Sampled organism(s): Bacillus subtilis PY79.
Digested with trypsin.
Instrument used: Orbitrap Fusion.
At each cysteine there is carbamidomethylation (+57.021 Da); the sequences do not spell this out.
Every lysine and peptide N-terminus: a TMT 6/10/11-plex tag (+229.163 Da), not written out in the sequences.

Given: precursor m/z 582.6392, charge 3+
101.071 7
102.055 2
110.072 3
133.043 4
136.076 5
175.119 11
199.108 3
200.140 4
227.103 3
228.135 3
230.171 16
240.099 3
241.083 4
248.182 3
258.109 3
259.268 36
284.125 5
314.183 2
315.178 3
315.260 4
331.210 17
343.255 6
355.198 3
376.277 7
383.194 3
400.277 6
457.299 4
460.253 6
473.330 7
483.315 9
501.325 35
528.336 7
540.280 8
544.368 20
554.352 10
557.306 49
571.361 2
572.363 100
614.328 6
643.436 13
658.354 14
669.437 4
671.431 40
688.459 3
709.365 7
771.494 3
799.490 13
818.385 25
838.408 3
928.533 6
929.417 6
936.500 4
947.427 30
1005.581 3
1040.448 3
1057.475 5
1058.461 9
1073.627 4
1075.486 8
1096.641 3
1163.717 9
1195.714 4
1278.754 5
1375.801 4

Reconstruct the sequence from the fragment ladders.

The neutral mass calculated from the precursor m/z 582.6392 and charge 3+ is 1744.896 Da.

y ions read from the C-terminal end; the starting point is water plus a proton (19.018):
y1 175.119: +156.101 = R
y? 331.210: +156.091 = possibly R, or G + V
y? 460.253: +129.043 = E
y? 557.306: +97.053 = P
y? 658.354: +101.048 = T
y? 818.385: +160.031 = C(+57.02)
y? 947.427: +129.042 = E
y? 1075.486: +128.059 = Q
Step from the final y ion to the whole peptide (MH+): 670.42 = an unread stretch

b-ion series, N-terminus onward, starting at 1.007 (a proton):
b1 343.255: +342.248 = L/I with the terminal +229.16
b2 400.277: +57.022 = G
b3 501.325: +101.048 = T
b4 572.363: +71.038 = A
b5 671.431: +99.068 = V
b6 799.490: +128.059 = Q
b7 928.533: +129.043 = E

That gives LGTAVQECTPE(156.091 Da)R; these steps do not settle the rest. Read L as L or I.

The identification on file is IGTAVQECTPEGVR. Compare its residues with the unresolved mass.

The gap of 156.091 is GV, calculated 156.090.
Whole peptide: calculated 1744.898 Da, measured 1744.896.

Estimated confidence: confident, 99%
Interpreted peaks:
mz,ion
175.12,y1
331.21,y3
460.25,y4
557.31,y5
658.35,y6
818.39,y7
947.43,y8
1075.49,y9
343.26,b1
400.28,b2
501.33,b3
572.36,b4
671.43,b5
799.49,b6
928.53,b7
314.18,y3-NH3
540.28,y5-NH3
929.42,y8-H2O
1057.48,y9-H2O
1058.46,y9-NH3
483.32,b3-H2O
554.35,b4-H2O
315.26,a1
473.33,a3
544.37,a4
643.44,a5
771.49,a6
199.11,TP internal
200.14,VQ-CO internal
227.10,PE internal
228.14,VQ internal
240.10,QE-H2O internal
258.11,QE internal
284.13,PEG internal
383.19,PEGV internal
101.07,Q immonium
102.06,E immonium
133.04,C(cam) immonium
230.17,intact tag